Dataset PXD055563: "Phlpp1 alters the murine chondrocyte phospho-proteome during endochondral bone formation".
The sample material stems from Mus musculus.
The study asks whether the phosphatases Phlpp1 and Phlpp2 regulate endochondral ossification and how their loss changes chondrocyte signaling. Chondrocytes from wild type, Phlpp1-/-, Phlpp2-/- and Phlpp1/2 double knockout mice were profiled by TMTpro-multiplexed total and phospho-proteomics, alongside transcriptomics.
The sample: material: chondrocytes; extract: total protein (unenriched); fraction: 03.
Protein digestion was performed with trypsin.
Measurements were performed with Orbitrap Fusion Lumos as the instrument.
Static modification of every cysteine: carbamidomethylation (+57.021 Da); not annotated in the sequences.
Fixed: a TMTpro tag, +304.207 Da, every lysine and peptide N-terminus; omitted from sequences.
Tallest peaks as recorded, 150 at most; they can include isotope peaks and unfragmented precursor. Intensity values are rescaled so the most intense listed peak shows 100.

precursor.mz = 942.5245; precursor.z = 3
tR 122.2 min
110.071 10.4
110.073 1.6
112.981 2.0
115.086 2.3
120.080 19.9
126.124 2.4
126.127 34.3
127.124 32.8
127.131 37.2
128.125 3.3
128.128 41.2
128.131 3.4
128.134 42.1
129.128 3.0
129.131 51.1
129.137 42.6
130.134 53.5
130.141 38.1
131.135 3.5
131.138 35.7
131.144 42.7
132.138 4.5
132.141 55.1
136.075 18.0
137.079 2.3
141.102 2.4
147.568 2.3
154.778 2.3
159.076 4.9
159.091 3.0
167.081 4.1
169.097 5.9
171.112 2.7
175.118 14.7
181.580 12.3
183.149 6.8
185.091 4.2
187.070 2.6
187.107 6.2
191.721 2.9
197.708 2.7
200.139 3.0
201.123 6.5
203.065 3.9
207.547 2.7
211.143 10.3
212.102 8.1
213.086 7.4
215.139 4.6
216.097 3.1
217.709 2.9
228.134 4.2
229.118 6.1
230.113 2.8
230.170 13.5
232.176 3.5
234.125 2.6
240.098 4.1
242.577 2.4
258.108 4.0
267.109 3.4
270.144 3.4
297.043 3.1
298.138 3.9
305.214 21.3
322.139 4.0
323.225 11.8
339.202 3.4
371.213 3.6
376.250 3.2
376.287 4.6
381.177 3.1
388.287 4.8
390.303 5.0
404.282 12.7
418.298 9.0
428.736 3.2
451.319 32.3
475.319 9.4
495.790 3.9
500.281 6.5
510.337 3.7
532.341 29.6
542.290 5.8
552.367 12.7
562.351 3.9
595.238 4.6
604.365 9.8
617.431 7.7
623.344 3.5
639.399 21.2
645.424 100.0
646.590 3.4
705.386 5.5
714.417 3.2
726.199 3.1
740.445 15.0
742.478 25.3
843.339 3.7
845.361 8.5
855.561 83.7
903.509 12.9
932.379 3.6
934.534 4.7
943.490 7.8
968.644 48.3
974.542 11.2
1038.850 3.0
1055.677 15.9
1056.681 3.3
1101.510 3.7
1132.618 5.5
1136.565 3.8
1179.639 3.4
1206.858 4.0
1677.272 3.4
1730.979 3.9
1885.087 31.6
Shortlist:
  VAGLPLISSTYGMVSAAYTSTK | very strong, 99%
Molecular formula: C115[13C]14H211N25[15N]4O38S
Cleavages seen: 15 of 21
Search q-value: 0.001
Protein match: Perilipin-3 (Plin3, Q9DBG5)
Position in protein: 29-50
Organism: Mus musculus
Measured neutral mass: 2824.552 Da
Order not shown by the fragments: S9-V14, S15-A16
Ions assigned: 451.319 y1; 552.367 y2; 639.399 y3; 740.445 y4; 903.509 y5; 974.542 y6; 1132.618 y8; 404.282 b1; 475.319 b2; 532.341 b3; 645.424 b4; 742.478 b5; 855.561 b6; 968.644 b7; 1055.677 b8; 376.287 a1; 617.431 a4; 159.076 internal-SA; 169.097 internal-VS-H2O; 171.112 internal-GL; 183.149 internal-LP-CO; 187.107 internal-VS; 201.123 internal-IS; 211.143 internal-LP; 212.102 internal-SAA-H2O; 230.113 internal-SAA; 322.139 internal-TYG; 339.202 internal-AGLP; 136.075 imm. Y; 305.214 tag ion; 126.124 reporter; 126.127 reporter; 127.124 reporter; 127.131 reporter; 128.125 reporter; 128.128 reporter; 128.131 reporter; 128.134 reporter; 129.128 reporter; 129.131 reporter; 129.137 reporter; 130.134 reporter; 130.141 reporter; 131.135 reporter; 131.138 reporter; 131.144 reporter; 132.138 reporter; 132.141 reporter; 137.079 imm. Y 13C; 1056.681 b8 13C